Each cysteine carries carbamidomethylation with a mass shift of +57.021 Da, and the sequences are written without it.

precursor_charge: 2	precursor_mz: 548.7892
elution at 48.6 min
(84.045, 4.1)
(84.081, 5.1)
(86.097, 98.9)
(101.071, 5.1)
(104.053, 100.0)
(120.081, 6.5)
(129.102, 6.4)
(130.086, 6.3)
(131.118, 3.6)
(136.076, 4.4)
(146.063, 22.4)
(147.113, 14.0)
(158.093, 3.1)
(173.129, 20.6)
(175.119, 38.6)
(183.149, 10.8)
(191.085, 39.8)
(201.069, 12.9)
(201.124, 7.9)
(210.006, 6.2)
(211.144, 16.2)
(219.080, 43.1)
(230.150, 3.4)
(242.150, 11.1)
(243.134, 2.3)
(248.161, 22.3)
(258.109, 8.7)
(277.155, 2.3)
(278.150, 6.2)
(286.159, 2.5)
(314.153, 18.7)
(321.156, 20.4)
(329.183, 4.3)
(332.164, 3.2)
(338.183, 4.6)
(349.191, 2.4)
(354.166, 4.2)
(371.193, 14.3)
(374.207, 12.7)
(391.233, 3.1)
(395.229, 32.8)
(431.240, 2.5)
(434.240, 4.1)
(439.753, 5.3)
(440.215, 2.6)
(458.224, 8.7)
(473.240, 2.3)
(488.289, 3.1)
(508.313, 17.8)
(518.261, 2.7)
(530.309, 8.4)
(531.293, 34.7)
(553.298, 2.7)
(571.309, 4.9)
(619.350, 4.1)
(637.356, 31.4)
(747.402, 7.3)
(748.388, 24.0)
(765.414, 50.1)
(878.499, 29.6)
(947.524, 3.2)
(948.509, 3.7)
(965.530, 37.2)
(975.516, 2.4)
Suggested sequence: MSIQEIFTK, high, 99%
Molecular formula: C49H81N11O15S; Precursor error: +0.4 ppm; Explained intensity: 77%; Measured neutral mass: 1095.564 Da; Residues whose order the peaks leave open: none
Annotated peaks: 104.053: immonium M; 86.097: immonium L/I; 765.414: y6; 219.080: b2; 191.085: a2; 965.530: y8; 395.229: y3; 637.356: y5; 878.499: y7; 748.388: y6-NH3; 248.161: y2; 173.129: int SI-CO; 314.153: b3-H2O; 508.313: y4; 371.193: int IQE; 147.113: y1; 201.069: b2-H2O; 374.207: y6-H2O 2+; 242.150: int IQ; 458.224: int SIQE; 258.109: int QE; 201.124: int SI; 747.402: y6-H2O; 120.081: immonium F; 129.102: y1-H2O; 130.086: y1-NH3; 439.753: y7 2+; 84.081: immonium K-NH3; 101.071: immonium Q; 329.183: int SIQ; 619.350: y5-H2O; 84.045: immonium E-H2O; 948.509: y8-NH3; 230.150: y2-H2O; 332.164: b3; 947.524: y8-H2O; 518.261: int QEIF; 431.240: y7-NH3 2+; 243.134: int EI

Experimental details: Material from Synechocystis sp. PCC 6803 substr. GT-I was analysed. Recorded for this sample: strain: PCC 6803 substrain GT-I; material: cells; medium: BG-11; setting: turbidostat photobioreactor, artificial day-night light regime, 7% CO2. The protease here was trypsin. Run on Q Exactive HF, fragmented with HCD.